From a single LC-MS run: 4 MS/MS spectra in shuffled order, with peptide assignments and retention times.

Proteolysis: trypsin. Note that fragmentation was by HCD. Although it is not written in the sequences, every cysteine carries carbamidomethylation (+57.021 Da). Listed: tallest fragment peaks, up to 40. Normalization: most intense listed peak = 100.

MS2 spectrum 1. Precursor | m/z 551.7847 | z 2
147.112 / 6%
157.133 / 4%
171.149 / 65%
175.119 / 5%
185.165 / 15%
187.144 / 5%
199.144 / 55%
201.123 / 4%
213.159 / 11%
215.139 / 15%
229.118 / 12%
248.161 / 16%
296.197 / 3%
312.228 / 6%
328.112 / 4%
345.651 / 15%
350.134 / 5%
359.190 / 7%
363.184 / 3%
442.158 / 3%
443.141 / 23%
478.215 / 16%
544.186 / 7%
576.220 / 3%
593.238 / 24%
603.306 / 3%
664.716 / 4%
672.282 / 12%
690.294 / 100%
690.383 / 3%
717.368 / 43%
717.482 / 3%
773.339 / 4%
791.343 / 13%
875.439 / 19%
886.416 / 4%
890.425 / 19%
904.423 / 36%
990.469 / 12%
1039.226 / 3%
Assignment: VVLTPN(+0.98)DDTK, 99%
Peaks accounted for:
147.112: y1
171.149: a2
185.165: int VL-CO
187.144: int LT-CO
199.144: b2
213.159: int VL
215.139: int LT
248.161: y2
312.228: b3
328.112: int PN(+0.98)D
345.651: y6(2+)
363.184: y3
443.141: int PN(+0.98)DD
478.215: y4
544.186: int PN(+0.98)DDT
576.220: y5-NH3
593.238: y5
672.282: y6-H2O
690.294: y6
773.339: y7-H2O
791.343: y7
886.416: y8-H2O
904.423: y8
Elution time: 61.1 minutes

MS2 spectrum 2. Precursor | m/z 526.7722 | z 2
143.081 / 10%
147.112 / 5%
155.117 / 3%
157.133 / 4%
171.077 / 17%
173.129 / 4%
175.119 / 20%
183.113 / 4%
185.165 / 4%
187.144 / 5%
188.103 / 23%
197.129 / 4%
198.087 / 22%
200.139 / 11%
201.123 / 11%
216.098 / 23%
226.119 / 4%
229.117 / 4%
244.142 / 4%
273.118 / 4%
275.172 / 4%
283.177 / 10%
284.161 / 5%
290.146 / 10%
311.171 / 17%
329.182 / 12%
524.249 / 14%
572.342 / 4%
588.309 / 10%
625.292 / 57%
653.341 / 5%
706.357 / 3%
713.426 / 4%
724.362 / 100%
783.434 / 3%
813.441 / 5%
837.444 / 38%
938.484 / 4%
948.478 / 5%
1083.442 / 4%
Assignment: NTIVTSFN(+0.98)R, 99%
Peaks accounted for:
173.129: int VT-CO
175.119: y1
183.113: int VT-H2O
188.103: a2
198.087: b2-H2O
201.123: int VT
216.098: b2
273.118: y2-NH3
290.146: y2
311.171: b3-H2O
329.182: b3
524.249: y4
625.292: y5
706.357: y6-H2O
724.362: y6
837.444: y7
938.484: y8
Elution time: 74.1 minutes

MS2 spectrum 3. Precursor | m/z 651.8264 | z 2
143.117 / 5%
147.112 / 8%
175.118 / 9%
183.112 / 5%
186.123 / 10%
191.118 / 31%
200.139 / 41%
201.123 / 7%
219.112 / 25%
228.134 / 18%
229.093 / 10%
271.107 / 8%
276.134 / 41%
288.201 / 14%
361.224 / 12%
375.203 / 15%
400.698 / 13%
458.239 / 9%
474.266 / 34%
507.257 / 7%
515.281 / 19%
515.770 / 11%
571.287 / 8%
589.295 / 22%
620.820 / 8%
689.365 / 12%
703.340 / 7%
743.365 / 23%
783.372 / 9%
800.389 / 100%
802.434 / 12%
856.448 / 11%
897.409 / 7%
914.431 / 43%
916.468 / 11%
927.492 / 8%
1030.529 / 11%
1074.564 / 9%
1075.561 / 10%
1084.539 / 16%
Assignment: AFGLNPNN(+0.98)GELR, 98%
Peaks accounted for:
175.118: y1
191.118: a2
200.139: int LN-CO
219.112: b2
228.134: int LN
276.134: b3
288.201: y2
400.698: y7(2+)
474.266: y4
571.287: y5-H2O
589.295: y5
703.340: y6
800.389: y7
897.409: y8-NH3
914.431: y8
1084.539: y10
Elution time: 94.6 minutes

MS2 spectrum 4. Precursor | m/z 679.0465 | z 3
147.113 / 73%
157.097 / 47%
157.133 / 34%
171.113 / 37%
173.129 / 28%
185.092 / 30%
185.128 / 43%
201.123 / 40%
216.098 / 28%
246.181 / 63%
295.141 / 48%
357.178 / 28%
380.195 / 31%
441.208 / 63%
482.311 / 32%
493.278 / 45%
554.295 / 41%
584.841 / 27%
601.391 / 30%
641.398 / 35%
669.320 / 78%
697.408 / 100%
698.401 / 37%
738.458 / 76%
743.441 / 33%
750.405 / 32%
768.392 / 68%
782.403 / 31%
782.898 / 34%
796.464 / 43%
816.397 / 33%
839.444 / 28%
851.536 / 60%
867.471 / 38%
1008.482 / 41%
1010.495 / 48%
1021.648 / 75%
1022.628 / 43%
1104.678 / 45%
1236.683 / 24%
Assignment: PSQQLDVVM(+15.99)GLLHEIIVK, 99%
Peaks accounted for:
147.113: y1
157.097: a2
171.113: int GL
185.092: b2
216.098: int SQ
246.181: y2
295.141: b3-H2O
357.178: int QLD
380.195: int LHE
441.208: b4
493.278: int LLHE
554.295: b5
584.841: y10(2+)
601.391: y5
669.320: b6
738.458: y6
768.392: b7
782.403: b14(2+)
782.898: b14(2+) isotope
851.536: y7
1021.648: y9
1104.678: y10-CH4SO
Elution time: 132.1 minutes